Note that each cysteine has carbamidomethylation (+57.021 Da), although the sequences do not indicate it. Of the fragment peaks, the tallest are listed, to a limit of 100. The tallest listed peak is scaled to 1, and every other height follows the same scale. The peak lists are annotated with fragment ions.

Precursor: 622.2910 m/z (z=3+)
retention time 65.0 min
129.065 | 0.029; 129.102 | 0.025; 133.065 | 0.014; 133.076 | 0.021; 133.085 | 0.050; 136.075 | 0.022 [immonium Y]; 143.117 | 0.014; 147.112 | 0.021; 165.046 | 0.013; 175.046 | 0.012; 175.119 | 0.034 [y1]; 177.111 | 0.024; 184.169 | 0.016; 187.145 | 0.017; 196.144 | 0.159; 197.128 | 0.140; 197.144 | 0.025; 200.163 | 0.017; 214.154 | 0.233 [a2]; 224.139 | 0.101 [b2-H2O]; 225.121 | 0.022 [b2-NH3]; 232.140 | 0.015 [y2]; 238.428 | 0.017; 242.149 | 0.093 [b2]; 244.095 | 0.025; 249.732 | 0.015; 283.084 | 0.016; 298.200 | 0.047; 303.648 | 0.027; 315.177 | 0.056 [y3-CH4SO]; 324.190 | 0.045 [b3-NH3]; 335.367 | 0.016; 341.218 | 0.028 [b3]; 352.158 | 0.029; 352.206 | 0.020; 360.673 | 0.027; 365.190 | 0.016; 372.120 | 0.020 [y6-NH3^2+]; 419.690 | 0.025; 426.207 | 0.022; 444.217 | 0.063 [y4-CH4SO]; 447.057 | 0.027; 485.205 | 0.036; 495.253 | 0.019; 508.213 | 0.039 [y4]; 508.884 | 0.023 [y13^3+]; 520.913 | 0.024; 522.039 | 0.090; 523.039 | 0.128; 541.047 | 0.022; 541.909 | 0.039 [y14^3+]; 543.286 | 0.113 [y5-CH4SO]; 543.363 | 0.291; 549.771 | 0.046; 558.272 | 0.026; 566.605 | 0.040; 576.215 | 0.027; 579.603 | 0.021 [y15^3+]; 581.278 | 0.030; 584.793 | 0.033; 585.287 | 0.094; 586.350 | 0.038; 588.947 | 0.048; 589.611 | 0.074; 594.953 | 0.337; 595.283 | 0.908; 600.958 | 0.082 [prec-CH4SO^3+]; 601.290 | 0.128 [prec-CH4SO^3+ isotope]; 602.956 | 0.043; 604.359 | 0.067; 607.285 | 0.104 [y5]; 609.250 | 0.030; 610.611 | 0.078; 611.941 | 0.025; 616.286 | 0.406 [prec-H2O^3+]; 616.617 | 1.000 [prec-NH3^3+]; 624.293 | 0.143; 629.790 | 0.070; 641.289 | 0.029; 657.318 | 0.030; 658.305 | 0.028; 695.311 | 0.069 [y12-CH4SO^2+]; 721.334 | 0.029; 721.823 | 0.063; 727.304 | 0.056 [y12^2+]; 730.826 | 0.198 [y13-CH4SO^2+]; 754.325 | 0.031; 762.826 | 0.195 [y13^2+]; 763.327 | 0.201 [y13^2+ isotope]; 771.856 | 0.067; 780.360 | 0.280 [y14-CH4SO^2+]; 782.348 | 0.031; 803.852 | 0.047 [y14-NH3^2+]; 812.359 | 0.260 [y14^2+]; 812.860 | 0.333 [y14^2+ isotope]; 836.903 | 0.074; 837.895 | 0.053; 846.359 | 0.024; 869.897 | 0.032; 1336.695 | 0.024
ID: QLVAGVNYFLDVEM(ox)GR plus a calcium ion in place of two protons (+37.947 Da), site not determined
Certainty: very low, 35%
Not ruled out: nothing close

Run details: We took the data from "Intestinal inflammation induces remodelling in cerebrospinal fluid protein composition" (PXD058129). Source species: Mus musculus. Mice with colitis induced by dextran sodium sulfate were compared with control mice to test how peripheral intestinal inflammation changes cerebrospinal fluid protein composition. Label-free proteomics was run on single-animal CSF samples. Conditions of this sample: material: cerebrospinal fluid; extract: ENRICH-iST bead enrichment. Enzymatic digestion was performed using trypsin. Note that the instrument was Q Exactive.